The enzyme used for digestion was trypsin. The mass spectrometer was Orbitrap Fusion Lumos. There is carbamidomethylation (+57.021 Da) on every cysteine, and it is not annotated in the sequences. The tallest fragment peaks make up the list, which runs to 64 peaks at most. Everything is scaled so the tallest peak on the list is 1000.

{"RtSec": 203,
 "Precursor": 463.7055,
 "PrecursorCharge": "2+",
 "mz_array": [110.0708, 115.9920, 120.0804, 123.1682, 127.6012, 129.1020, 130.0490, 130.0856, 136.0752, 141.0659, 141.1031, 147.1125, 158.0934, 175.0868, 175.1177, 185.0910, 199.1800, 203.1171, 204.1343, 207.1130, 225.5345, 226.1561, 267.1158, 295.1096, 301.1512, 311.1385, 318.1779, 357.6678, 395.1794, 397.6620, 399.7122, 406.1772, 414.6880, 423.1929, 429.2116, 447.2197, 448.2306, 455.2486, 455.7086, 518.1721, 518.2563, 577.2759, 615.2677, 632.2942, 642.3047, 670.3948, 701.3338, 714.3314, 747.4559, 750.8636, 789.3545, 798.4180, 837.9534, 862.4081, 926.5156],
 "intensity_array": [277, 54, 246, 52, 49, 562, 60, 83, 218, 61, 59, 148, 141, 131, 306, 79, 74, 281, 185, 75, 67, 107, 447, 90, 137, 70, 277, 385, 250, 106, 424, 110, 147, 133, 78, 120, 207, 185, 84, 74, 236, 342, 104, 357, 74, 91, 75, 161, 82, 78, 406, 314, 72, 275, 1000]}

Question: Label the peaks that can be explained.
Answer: {"y(1) +K": 147.1125, "y(2) +G": 204.1343, "y(3) +N": 318.1779, "y(4) +E": 447.2197, "y(5) +A": 518.2563, "y(6) +N": 632.2942, "b(2) +M[Oxidation]F": 295.1096, "y(1)-H2O": 129.1020, "y(1)-NH3": 130.0856, "y(3)-NH3": 301.1512, "y(4)-H2O": 429.2116, "y(6)-NH3": 615.2677, "a(2)": 267.1158, "immonium F": 120.0804}

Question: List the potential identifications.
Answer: M[Oxidation]FNAENGK, probability 99%